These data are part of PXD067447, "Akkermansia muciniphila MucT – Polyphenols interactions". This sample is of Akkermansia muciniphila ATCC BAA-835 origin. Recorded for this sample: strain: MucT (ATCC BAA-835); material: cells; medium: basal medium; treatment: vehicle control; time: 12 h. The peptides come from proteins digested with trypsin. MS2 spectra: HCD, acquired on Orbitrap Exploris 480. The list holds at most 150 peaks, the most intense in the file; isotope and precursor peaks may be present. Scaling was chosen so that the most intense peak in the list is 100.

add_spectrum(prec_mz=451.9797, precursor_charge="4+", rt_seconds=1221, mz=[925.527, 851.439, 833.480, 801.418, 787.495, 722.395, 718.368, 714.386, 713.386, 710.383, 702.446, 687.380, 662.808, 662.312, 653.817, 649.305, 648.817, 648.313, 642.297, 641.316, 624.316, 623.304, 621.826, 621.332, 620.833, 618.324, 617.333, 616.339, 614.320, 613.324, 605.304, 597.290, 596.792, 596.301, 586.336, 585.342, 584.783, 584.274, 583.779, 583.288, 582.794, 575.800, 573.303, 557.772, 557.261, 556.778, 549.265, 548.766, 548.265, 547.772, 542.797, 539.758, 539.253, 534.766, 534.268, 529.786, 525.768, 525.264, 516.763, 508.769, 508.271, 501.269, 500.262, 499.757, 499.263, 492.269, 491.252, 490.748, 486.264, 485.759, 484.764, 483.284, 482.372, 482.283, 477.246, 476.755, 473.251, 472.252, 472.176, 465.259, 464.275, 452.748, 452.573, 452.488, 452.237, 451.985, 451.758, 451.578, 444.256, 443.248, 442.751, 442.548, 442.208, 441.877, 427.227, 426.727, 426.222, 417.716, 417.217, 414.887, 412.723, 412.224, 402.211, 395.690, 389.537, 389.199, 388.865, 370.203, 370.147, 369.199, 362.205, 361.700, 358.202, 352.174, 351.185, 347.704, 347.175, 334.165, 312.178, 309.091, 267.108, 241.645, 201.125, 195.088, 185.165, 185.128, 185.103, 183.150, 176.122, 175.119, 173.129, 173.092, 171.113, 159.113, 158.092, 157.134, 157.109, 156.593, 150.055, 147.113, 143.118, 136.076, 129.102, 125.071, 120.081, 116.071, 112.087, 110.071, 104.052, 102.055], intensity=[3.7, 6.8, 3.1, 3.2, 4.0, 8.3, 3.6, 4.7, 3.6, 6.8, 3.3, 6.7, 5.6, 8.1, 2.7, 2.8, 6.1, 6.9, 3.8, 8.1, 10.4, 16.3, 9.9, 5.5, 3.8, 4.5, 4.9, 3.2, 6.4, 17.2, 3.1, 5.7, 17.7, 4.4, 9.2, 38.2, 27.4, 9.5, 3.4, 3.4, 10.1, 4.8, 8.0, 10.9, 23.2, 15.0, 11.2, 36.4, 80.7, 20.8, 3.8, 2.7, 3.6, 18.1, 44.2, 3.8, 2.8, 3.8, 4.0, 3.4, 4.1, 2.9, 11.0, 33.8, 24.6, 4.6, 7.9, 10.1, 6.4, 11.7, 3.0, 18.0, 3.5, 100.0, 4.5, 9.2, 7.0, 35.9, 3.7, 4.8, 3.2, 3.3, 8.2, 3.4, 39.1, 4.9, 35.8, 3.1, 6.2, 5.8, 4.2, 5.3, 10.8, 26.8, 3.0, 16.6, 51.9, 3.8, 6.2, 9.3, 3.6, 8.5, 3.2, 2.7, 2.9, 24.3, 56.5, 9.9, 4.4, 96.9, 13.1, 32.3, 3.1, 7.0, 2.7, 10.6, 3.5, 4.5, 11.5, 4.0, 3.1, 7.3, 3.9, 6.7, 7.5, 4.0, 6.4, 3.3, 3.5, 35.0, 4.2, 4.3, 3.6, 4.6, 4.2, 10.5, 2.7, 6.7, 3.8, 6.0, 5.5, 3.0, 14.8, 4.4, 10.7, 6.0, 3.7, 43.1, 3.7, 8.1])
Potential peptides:
1. RVSELHEFN(-17.03)PMLGHR (confidence 0.75)
Observed mass: 1803.890 Da
Peak assignments: 175.119 is y1, 312.178 is y2, 156.593 is y2²⁺, 369.199 is y3, 185.103 is y3²⁺, 482.283 is y4, 241.645 is y4²⁺, 613.324 is y5, 710.383 is y6, 472.252 is b4, 722.395 is b6, 361.700 is b6²⁺, 851.439 is b7, 426.222 is b7²⁺, 499.757 is b8²⁺, 548.265 is b9²⁺, 596.792 is b10²⁺, 662.312 is b11²⁺, 441.877 is b11³⁺, 157.109 is y1-H2O, 158.092 is y1-NH3, 352.174 is y3-NH3, 464.275 is y4-H2O, 465.259 is y4-NH3, 596.301 is y5-NH3, 347.175 is y6-NH3²⁺, 395.690 is y7-NH3²⁺, 120.081 is b2-NH3²⁺, 417.217 is b7-H2O²⁺, 490.748 is b8-H2O²⁺, 444.256 is a4, 143.118 is LG-CO internal, 171.113 is LG internal, 195.088 is GH internal, 267.108 is HE internal, 102.055 is immonium E, 104.052 is immonium M, 110.071 is immonium H, 112.087 is immonium R-NH3, 176.122 is y1 iso1, 362.205 is b6²⁺ iso1, 370.203 is y3 iso1, 417.716 is b7-H2O²⁺ iso1, 426.727 is b7²⁺ iso1, 427.227 is b7²⁺ iso2, 442.208 is b11³⁺ iso1, 473.251 is b4 iso1, 483.284 is y4 iso1, 491.252 is b8-H2O²⁺ iso1, 500.262 is b8²⁺ iso1, 548.766 is b9²⁺ iso1, 549.265 is b9²⁺ iso2, 597.290 is b10²⁺ iso1, 662.808 is b11²⁺ iso1